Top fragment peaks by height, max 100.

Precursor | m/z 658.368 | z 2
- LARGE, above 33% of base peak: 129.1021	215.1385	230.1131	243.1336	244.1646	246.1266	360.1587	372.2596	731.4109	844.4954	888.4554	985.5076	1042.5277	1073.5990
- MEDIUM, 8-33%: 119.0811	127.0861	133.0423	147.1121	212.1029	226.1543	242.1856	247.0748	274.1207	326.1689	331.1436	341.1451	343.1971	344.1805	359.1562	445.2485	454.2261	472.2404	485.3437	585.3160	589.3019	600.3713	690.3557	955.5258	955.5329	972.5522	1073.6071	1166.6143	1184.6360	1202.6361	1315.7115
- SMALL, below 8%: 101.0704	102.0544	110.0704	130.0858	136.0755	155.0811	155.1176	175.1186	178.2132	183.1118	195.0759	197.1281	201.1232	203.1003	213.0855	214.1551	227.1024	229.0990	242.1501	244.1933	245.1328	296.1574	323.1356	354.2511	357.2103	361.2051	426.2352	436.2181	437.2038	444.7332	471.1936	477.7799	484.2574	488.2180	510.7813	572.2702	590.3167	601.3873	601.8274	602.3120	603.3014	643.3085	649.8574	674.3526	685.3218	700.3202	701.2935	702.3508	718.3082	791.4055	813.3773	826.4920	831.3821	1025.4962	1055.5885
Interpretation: IETQIMDIKPK 99%
Calculated monoisotopic mass: 1314.7217 Da
Share of listed intensity explained: 62%
Cleavages seen: 10 of 10
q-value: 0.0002
Neutral mass: 1314.721 Da
Peaks accounted for: 147.1121 y(1); 244.1646 y(2); 372.2596 y(3); 485.3437 y(4); 600.3713 y(5); 731.4109 y(6); 844.4954 y(7); 972.5522 y(8); 1073.5990 y(9); 1202.6361 y(10); 601.8274 y(10) 2+; 243.1336 b(2); 344.1805 b(3); 472.2404 b(4); 585.3160 b(5); 831.3821 b(7); 129.1021 y(1)-H2O; 130.0858 y(1)-NH3; 226.1543 y(2)-H2O; 354.2511 y(3)-H2O; 826.4920 y(7)-H2O; 955.5258 y(8)-NH3; 477.7799 y(8)-H2O 2+; 1055.5885 y(9)-H2O; 1184.6360 y(10)-H2O; 326.1689 b(3)-H2O; 454.2261 b(4)-H2O; 813.3773 b(7)-H2O; 215.1385 a(2); 649.8574 prec-NH3 2+; 212.1029 internal TQ-H2O; 214.1551 internal QI-CO; 230.1131 internal TQ; 242.1501 internal QI; 242.1856 internal IK; 245.1328 internal IM; 247.0748 internal MD; 341.1451 internal ETQ-H2O; 343.1971 internal TQI; 357.2103 internal DIK; 359.1562 internal ETQ; 360.1587 internal IMD; 488.2180 internal QIMD; 101.0704 immonium Q; 102.0544 immonium E

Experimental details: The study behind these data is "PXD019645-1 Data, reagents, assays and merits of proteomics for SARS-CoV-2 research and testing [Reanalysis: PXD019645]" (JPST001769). The protein sample was treated with trypsin for digestion. Measurements were performed with Orbitrap Fusion Lumos as the instrument.